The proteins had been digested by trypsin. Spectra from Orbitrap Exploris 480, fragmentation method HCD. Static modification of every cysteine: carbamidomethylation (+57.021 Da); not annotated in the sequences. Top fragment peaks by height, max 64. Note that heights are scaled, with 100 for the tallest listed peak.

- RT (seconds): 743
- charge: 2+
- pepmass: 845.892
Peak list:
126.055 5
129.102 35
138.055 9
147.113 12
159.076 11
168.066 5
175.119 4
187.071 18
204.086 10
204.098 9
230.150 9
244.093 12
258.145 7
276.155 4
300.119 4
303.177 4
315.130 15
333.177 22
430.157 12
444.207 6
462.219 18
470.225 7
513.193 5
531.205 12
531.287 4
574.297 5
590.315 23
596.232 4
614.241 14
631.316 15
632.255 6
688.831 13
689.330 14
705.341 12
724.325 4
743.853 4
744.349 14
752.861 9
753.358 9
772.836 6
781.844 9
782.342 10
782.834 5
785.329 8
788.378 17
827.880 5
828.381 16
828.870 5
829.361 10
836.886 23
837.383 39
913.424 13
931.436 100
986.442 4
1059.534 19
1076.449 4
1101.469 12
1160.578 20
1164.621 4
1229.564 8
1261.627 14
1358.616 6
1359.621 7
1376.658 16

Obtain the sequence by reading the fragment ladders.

The uncharged mass of the precursor at m/z 845.892 (2+) is 1689.769 Da.

Reading from the C-terminal end, the y series starts at water plus a proton (19.018):
y1 147.113: +128.095 = K
y2 276.155: +129.042 = E
y3 333.177: +57.022 = G
y4 462.219: +129.042 = E
y5 590.315: +128.096 = K
y6 705.341: +115.026 = D
y8 931.436: +226.095 = a gap, perhaps E + P
y9 1059.534: +128.098 = K
y10 1160.578: +101.044 = T
y11 1261.627: +101.049 = T
y12 1376.658: +115.031 = D
Remaining mass between the last y ion and MH+: 314.12 = a gap, perhaps Q + W

b fragments, read from the N-terminus, starting with one proton (1.007):
b? 187.071: +186.064 = a gap, perhaps W, or A + D, or E + G
b? 315.130: +128.059 = Q
b? 430.157: +115.027 = D
b? 531.205: +101.048 = T
b? 632.255: +101.050 = T
b? 986.442: +354.187 = a stretch of undetermined residues
b? 1101.469: +115.027 = D
b? 1229.564: +128.095 = K
b? 1358.616: +129.052 = E
Step from the last b ion to MH+ less water: 314.15 = a gap, perhaps Q + W

Result: [186.064 Da]QDTTK[226.095 Da]DKEGEK, incomplete where a mass is shown.

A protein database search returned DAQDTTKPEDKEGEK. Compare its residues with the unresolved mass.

DA accounts for the 186.064 gap (calc. 186.064).
PE accounts for the 226.095 gap (calc. 226.095).
The whole peptide comes to 1689.769 Da, against 1689.769 measured.

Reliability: very strong
Peaks accounted for:
- 147.113: y(1)
- 276.155: y(2)
- 333.177: y(3)
- 462.219: y(4)
- 590.315: y(5)
- 705.341: y(6)
- 931.436: y(8)
- 1059.534: y(9)
- 1160.578: y(10)
- 1261.627: y(11)
- 631.316: y(11)²⁺
- 1376.658: y(12)
- 688.831: y(12)²⁺
- 752.861: y(13)²⁺
- 788.378: y(14)²⁺
- 187.071: b(2)
- 315.130: b(3)
- 430.157: b(4)
- 531.205: b(5)
- 632.255: b(6)
- 986.442: b(9)
- 1101.469: b(10)
- 1229.564: b(11)
- 1358.616: b(12)
- 772.836: b(14)²⁺
- 129.102: y(1)-H2O
- 258.145: y(2)-H2O
- 444.207: y(4)-H2O
- 913.424: y(8)-H2O
- 1359.621: y(12)-NH3
- 743.853: y(13)-H2O²⁺
- 744.349: y(13)-NH3²⁺
- 513.193: b(5)-H2O
- 614.241: b(6)-H2O
- 159.076: a(2)
- 836.886: parent-H2O²⁺
- 837.383: parent-NH3²⁺
- 230.150: int TK
- 244.093: int QD
- 470.225: int KPED
- 689.330: y(12)²⁺ iso1
- 753.358: y(13)²⁺ iso1